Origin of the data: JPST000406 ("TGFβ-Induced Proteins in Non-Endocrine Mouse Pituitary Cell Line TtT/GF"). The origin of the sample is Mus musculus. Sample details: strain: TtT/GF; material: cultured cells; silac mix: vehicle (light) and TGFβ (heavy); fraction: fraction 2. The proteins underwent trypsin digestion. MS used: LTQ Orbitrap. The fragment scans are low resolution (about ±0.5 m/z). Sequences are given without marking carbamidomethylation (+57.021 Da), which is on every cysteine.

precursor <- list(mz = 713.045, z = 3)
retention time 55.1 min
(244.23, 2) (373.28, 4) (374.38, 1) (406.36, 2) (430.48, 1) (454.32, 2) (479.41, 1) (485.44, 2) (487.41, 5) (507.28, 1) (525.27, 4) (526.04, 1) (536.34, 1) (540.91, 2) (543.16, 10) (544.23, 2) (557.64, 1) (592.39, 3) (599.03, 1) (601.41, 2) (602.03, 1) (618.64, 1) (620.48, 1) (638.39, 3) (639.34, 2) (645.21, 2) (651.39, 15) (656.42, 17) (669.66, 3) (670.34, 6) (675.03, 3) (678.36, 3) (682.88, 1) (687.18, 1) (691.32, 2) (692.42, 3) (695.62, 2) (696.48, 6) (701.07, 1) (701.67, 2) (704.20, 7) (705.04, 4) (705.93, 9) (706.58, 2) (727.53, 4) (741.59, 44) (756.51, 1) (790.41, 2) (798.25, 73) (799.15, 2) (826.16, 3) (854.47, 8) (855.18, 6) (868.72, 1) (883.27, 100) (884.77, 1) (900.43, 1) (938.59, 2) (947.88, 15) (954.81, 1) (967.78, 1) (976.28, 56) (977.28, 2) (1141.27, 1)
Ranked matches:
1) DAGEGLLAVQITDQEGK[Label:13C(6)]PQR[Label:13C(6)]	99%
PTMs: a heavy SILAC label on K17 and a heavy SILAC label on R20; Elemental formula: C77[13C]12H149N27O33; Calculated monoisotopic mass: 2136.1214 Da; Share of listed intensity explained: 76%; Cleavages seen: 8 of 19; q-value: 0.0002
Assignments:
| m/z | ion |
|---|---|
| 373.28 | b4 |
| 374.38 | b4 M+1 |
| 485.44 | y8^2 |
| 543.16 | b6 |
| 544.23 | b6 M+1 |
| 592.39 | y10^2 |
| 638.39 | b7-H2O |
| 651.39 | y18^3 |
| 656.42 | b7 or y11^2 |
| 705.93 | y12^2 |
| 727.53 | b8 |
| 741.59 | y13^2 |
| 798.25 | y14^2 |
| 883.27 | y16^2 |
| 938.59 | y17-H2O^2 |
| 947.88 | y17^2 |
| 976.28 | y18^2 |